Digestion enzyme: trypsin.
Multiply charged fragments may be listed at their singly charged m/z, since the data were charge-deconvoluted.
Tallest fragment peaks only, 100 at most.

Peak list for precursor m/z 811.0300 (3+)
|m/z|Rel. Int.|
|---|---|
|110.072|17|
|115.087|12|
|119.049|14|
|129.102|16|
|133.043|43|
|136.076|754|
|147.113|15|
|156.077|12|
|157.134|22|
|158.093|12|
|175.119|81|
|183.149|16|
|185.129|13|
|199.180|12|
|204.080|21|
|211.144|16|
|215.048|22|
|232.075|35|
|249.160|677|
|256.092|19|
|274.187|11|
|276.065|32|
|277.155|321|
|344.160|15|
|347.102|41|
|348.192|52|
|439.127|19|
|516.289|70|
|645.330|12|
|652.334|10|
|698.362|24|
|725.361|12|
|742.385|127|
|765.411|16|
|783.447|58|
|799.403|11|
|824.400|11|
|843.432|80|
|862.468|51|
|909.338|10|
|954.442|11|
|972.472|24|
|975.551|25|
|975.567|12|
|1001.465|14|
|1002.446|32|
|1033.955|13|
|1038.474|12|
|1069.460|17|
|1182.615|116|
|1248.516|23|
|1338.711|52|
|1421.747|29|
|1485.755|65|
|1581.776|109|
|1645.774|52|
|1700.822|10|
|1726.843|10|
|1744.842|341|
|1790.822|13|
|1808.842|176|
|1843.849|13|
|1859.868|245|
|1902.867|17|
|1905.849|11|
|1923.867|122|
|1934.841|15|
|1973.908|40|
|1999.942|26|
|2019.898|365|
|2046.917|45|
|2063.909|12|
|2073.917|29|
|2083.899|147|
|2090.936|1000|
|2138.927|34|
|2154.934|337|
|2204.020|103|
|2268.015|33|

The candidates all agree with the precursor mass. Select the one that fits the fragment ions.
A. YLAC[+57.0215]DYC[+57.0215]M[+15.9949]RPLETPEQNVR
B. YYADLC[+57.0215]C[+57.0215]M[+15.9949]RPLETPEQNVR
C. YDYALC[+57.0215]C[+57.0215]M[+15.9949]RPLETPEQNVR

Option: A; peptide: YLAC[+57.0215]DYC[+57.0215]M[+15.9949]RPLETPEQNVR. b and y ions matched in the spectrum: 18 for A, 12 for B and 12 for C.

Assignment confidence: confident, 99%
Annotation: 2090.936 -> y17-CH4SO, 136.076 -> imm Y, 249.160 -> a2, 2019.898 -> y16-CH4SO, 1744.842 -> y14-CH4SO, 2154.934 -> y17, 277.155 -> b2, 1859.868 -> y15-CH4SO, 1808.842 -> y14, 2083.899 -> y16, 742.385 -> y6, 1923.867 -> y15, 1182.615 -> y10, 1581.776 -> y13-CH4SO, 2204.020 -> y18-CH4SO, 175.119 -> y1, 843.432 -> y7, 516.289 -> y4, 1485.755 -> y12, 348.192 -> b3, 1645.774 -> y13, 1338.711 -> y11, 133.043 -> imm C(cam), 347.102 -> internal AC[+57.0215]D, 232.075 -> internal AC[+57.0215], 2268.015 -> y18, 276.065 -> internal C[+57.0215]D, 1421.747 -> y12-CH4SO, 972.472 -> y8, 157.134 -> internal LA-CO, 204.080 -> internal AC[+57.0215]-CO, 439.127 -> internal C[+57.0215]DY, 1069.460 -> y17-NH3²⁺, 183.149 -> internal PL-CO, 211.144 -> internal PL, 1790.822 -> y14-H2O, 185.129 -> internal LA, 645.330 -> y5, 725.361 -> y6-NH3, 158.093 -> y1-NH3, 274.187 -> y2, 1905.849 -> y15-H2O